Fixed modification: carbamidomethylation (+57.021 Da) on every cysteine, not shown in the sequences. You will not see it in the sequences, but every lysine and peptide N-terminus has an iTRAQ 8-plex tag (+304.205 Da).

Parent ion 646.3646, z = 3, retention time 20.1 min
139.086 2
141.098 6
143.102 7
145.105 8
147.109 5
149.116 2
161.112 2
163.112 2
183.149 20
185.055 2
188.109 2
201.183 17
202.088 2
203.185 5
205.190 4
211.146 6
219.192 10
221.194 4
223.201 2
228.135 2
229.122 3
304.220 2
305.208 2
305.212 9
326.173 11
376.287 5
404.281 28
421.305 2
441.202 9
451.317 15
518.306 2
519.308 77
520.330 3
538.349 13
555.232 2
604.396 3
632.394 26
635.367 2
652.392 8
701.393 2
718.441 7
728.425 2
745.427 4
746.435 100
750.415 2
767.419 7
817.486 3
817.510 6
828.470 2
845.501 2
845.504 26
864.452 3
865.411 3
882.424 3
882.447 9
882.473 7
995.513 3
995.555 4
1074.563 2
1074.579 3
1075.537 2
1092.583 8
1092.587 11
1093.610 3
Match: VDLNVPLDDNSK, high, 99%
Modified residues: only the fixed ones | Formula: C70[13C]14H141N21[15N]2O28 | Monoisotopic mass: 1936.0727 Da | Mass error: -0.4 ppm | Share of listed intensity explained: 72% | Bonds covered: 10 of 11 | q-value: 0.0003 | Observed mass: 1936.072 Da | Residues whose order the peaks leave open: P6-L7
Ions assigned: 451.32 -> y1, 538.35 -> y2, 652.39 -> y3, 767.42 -> y4, 882.45 -> y5, 1092.58 -> y7, 404.28 -> b1, 519.31 -> b2, 632.39 -> b3, 746.44 -> b4, 845.50 -> b5, 635.37 -> y3-NH3, 865.41 -> y5-NH3, 1074.58 -> y7-H2O, 728.43 -> b4-H2O, 828.47 -> b5-NH3, 376.29 -> a1, 604.40 -> a3, 718.44 -> a4, 817.51 -> a5, 183.15 -> int. PL-CO, 211.15 -> int. PL, 228.14 -> int. LN, 326.17 -> int. PLD, 305.21 -> intact tag

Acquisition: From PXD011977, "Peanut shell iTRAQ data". Species sampled: Arachis hypogaea. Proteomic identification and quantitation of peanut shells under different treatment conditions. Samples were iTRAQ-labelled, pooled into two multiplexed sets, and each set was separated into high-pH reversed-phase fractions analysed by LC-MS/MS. Recorded for this sample: run type: fraction series; material: shell; extract: high-pH reversed-phase peptide fraction; itraq channels: mixed treatment conditions. Enzyme used for proteolysis: trypsin. Instrument = TripleTOF 5600.